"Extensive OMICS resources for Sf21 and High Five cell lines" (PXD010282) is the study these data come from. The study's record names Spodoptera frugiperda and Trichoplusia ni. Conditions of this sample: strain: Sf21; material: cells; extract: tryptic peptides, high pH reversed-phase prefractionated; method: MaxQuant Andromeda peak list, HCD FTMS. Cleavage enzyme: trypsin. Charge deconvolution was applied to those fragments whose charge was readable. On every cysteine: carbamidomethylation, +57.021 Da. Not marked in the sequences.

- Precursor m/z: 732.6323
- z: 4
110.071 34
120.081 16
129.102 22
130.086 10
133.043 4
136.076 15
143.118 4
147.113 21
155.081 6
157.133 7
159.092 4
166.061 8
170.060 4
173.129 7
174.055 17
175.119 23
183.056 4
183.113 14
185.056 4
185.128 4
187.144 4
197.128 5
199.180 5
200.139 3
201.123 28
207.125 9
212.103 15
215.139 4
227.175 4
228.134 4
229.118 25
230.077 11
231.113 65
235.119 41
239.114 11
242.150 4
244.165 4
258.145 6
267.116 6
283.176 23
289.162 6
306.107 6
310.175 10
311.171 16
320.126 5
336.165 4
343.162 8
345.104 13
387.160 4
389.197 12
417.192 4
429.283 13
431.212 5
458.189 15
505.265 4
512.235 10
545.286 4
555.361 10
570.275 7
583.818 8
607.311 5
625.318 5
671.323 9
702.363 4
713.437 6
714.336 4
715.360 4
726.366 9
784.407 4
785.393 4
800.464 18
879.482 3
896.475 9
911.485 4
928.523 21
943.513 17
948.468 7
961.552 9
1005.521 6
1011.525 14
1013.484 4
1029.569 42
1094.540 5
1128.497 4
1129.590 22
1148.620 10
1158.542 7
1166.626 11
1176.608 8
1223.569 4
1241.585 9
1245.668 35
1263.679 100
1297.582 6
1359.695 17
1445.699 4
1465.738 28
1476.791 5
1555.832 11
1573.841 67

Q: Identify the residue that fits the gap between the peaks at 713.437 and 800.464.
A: With a residue mass of 87.032, serine (S) matches the gap of 87.027.

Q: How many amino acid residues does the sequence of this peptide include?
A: 28 residues long.

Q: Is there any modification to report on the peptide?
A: Yes. Modification list: oxidation on M10.

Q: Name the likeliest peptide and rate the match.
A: IDNDILTHTM[+15.9949]ALPGGVPHTQSSAPVAIR [0.99]

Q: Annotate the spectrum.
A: 110.071 immonium H, 155.081 internal-PG, 157.133 internal-AL-CO, 175.119 y1, 185.128 internal-AL, 187.144 internal-LT-CO, 197.128 internal-VP, 199.180 internal-IL-CO, 201.123 a2, 207.125 internal-PH-CO, 212.103 internal-PGG, 215.139 internal-LT, 227.175 internal-IL, 229.118 b2, 230.077 internal-DN, 235.119 internal-PH, 239.114 internal-TH, 311.171 internal-PGGV, 320.126 internal-TM[+15.9949]A, 336.165 internal-PHT, 343.162 b3, 345.104 internal-DND, 458.189 b4, 545.286 internal-PGGVPH, 555.361 y5, 583.818 y11²⁺, 713.437 y7, 726.366 b13²⁺, 800.464 y8, 879.482 y18²⁺, 911.485 y9-NH3, 928.523 y9, 1029.569 y10, 1148.620 y11-H2O, 1166.626 y11, 1223.569 b11-H2O, 1241.585 b11, 1245.668 y12-H2O, 1263.679 y12, 1476.791 y15, 1555.832 y16-H2O, 1573.841 y16